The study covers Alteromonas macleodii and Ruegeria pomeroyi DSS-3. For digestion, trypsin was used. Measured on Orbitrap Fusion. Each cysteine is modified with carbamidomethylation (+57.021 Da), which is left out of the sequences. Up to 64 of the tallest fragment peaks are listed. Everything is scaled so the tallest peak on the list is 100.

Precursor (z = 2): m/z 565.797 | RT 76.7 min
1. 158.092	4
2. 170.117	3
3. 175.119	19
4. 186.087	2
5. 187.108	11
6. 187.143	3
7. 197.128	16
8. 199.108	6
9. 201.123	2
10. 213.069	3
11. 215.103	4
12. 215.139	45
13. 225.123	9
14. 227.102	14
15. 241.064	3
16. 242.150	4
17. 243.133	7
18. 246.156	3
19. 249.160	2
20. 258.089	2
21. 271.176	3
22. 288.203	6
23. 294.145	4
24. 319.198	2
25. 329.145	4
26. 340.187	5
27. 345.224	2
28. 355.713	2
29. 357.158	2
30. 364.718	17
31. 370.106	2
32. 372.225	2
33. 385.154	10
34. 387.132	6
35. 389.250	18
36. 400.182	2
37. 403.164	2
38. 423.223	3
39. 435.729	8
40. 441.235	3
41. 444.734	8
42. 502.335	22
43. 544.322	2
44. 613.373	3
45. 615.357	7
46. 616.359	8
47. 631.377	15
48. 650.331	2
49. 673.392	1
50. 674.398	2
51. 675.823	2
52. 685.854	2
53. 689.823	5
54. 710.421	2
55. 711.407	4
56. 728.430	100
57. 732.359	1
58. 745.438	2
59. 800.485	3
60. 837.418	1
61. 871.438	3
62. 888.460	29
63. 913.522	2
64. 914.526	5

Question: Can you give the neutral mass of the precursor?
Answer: The value is 1129.579 Da, the product of (m/z − 1.00728) and 2.

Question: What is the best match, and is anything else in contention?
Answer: EICPEITLR
How sure: confident, 99%

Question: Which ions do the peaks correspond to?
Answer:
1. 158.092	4 [y1-NH3]
2. 170.117	3 [unassigned]
3. 175.119	19 [y1]
4. 186.087	2 [unassigned]
5. 187.108	11 [unassigned]
6. 187.143	3 [unassigned]
7. 197.128	16 [unassigned]
8. 199.108	6 [int. PE-CO]
9. 201.123	2 [unassigned]
10. 213.069	3 [unassigned]
11. 215.103	4 [unassigned]
12. 215.139	45 [a2]
13. 225.123	9 [b2-H2O]
14. 227.102	14 [int. PE]
15. 241.064	3 [unassigned]
16. 242.150	4 [unassigned]
17. 243.133	7 [b2]
18. 246.156	3 [unassigned]
19. 249.160	2 [unassigned]
20. 258.089	2 [int. CP]
21. 271.176	3 [y2-NH3]
22. 288.203	6 [y2]
23. 294.145	4 [unassigned]
24. 319.198	2 [unassigned]
25. 329.145	4 [unassigned]
26. 340.187	5 [int. PEI]
27. 345.224	2 [unassigned]
28. 355.713	2 [y6-H2O²⁺]
29. 357.158	2 [unassigned]
30. 364.718	17 [y6²⁺]
31. 370.106	2 [unassigned]
32. 372.225	2 [y3-NH3]
33. 385.154	10 [b3-H2O]
34. 387.132	6 [int. CPE]
35. 389.250	18 [y3]
36. 400.182	2 [unassigned]
37. 403.164	2 [b3]
38. 423.223	3 [unassigned]
39. 435.729	8 [y7-H2O²⁺]
40. 441.235	3 [int. PEIT]
41. 444.734	8 [y7²⁺]
42. 502.335	22 [y4]
43. 544.322	2 [unassigned]
44. 613.373	3 [unassigned]
45. 615.357	7 [unassigned]
46. 616.359	8 [unassigned]
47. 631.377	15 [y5]
48. 650.331	2 [unassigned]
49. 673.392	1 [unassigned]
50. 674.398	2 [unassigned]
51. 675.823	2 [unassigned]
52. 685.854	2 [unassigned]
53. 689.823	5 [unassigned]
54. 710.421	2 [y6-H2O]
55. 711.407	4 [y6-NH3]
56. 728.430	100 [y6]
57. 732.359	1 [unassigned]
58. 745.438	2 [unassigned]
59. 800.485	3 [unassigned]
60. 837.418	1 [unassigned]
61. 871.438	3 [y7-NH3]
62. 888.460	29 [y7]
63. 913.522	2 [unassigned]
64. 914.526	5 [unassigned]
Probable second peptide in the scan: DVNALAQQLR, 2+, precursor 564.31. Ions: b2 = 215.103 | b3 = 329.145 | b4 = 400.182 | y4 = 544.322 | y5 = 615.357 | y8 = 913.522